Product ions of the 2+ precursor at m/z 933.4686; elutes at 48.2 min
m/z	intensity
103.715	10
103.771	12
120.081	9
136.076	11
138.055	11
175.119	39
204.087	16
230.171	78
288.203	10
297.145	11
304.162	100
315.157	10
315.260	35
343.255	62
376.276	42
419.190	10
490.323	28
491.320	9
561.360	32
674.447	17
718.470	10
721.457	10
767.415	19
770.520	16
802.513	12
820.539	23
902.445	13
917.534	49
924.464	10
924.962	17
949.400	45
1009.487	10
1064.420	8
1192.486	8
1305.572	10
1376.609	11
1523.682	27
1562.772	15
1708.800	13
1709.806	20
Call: (+229.16)-IFALQDWSQEDER (0.99)
Modified residues: a TMT 6/10/11-plex tag on the N-terminus; Theoretical neutral mass: 1864.9158 Da; Explained intensity: 68%; Bond coverage: 9 of 12; Protein match: Succinate--CoA ligase [ADP-forming] subunit beta, mitochondrial (Sucla2, A0A8I6A1U8); Taxon: Rattus norvegicus; Order taken from the database: W7-E10
Ions assigned: 120.08 [Imm-F]; 175.12 [y_1]; 230.17 [tag ion]; 304.16 [y_2]; 315.26 [a_1]; 343.26 [b_1]; 419.19 [y_3]; 490.32 [b_2]; 561.36 [b_3]; 674.45 [b_4]; 917.53 [b_6]; 924.46 [prec-18^2+]; 924.96 [prec-17^2+]; 949.40 [y_7]; 1064.42 [y_8]; 1192.49 [y_9]; 1305.57 [y_10]; 1376.61 [y_11]; 1523.68 [y_12]; 1562.77 [b_11]

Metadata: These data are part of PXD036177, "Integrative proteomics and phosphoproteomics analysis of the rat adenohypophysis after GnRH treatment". Sample from Rattus norvegicus. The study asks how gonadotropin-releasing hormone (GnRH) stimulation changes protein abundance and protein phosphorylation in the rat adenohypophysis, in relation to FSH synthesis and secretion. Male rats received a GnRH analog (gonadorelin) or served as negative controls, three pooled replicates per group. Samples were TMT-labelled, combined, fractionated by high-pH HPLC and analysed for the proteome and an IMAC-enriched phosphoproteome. Experimental condition: material: adenohypophysis; multiplexed conditions: negative control and GnRH (gonadorelin) treated. Proteins were cut into peptides with trypsin. Instrument = Q Exactive HF; fragmentation = HCD.